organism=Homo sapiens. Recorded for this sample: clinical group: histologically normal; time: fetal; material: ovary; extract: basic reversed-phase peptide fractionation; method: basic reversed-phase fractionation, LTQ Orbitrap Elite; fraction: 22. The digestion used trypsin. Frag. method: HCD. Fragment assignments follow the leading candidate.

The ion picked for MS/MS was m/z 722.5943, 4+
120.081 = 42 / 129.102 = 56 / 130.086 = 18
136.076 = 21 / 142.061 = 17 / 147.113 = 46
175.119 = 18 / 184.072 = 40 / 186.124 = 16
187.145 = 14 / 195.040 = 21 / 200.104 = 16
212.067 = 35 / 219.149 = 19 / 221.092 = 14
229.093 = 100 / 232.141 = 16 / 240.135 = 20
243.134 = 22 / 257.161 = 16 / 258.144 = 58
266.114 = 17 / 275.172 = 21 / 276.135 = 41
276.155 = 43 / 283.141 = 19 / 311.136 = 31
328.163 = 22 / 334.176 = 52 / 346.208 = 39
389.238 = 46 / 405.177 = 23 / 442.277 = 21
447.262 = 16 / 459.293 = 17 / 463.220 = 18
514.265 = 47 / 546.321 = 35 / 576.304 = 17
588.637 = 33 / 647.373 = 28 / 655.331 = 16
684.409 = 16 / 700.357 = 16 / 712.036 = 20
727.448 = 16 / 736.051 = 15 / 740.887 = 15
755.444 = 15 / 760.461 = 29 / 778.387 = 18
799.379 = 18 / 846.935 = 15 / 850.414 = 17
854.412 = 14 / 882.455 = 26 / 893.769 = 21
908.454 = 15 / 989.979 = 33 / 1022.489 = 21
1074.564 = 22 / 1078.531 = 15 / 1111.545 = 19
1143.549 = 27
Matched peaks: 147.11 -> y1 | 275.17 -> y2 | 346.21 -> y3 | 459.29 -> y4 | 546.32 -> y5 | 647.37 -> y6 | 760.46 -> y7 | 1078.53 -> y17(2+) | 229.09 -> b2 | 328.16 -> b3 | 129.10 -> y1-18 | 130.09 -> y1-17 | 257.16 -> y2-18 | 258.14 -> y2-17 | 212.07 -> b2-17 | 311.14 -> b3-17 | 405.18 -> FQE internal | 120.08 -> immonium F | 136.08 -> immonium Y
Shortlist: {"NNVFQEIYHEREEYEM[Oxidation]LTSLAQK": "fairly high"}
Precursor mass error: -0.5 ppm | Intensity explained: 39% | Backbone bonds with an ion: 10 of 22 | Organism: Homo sapiens | Measured neutral mass: 2886.348 Da